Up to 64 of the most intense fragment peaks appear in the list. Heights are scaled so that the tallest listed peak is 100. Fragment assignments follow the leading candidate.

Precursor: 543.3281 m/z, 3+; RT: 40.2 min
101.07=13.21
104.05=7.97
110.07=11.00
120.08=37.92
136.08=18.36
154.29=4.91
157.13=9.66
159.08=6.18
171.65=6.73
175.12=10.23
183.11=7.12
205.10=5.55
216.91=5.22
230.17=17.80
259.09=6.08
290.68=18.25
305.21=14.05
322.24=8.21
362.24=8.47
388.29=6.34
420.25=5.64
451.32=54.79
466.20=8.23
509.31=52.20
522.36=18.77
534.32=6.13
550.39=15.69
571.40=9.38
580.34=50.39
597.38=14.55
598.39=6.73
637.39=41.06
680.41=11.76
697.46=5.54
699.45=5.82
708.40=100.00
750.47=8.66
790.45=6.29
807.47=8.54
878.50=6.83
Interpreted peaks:
101.07,imm(Q)
120.08,imm(F)
305.21,intact tag
362.24,b1
451.32,y1
509.31,b2
522.36,y2
580.34,b3
637.39,y3
708.40,b4
750.47,y4
790.45,b5-NH3
807.47,b5
878.50,b6
Best hit: [TMTpro]-GFAQVAIDAK[TMTpro] - firm, 99%
Mods: a TMTpro tag on the N-terminus and a TMTpro tag on K10 | Molecular formula: C62[13C]14H124N14[15N]4O20 | Calculated mass: 1626.9590 Da | Explained intensity: 64% | Taxon: Mus musculus | Precursor neutral mass: 1626.962 Da

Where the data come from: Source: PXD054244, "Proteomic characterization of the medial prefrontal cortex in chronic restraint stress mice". The sample was taken from Mus musculus. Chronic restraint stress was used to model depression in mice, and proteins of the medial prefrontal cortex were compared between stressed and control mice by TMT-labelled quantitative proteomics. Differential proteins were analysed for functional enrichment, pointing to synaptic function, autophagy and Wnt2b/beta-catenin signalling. Sample details: material: medial prefrontal cortex. The proteins had been digested by trypsin. The measurements were made on Orbitrap Fusion Lumos.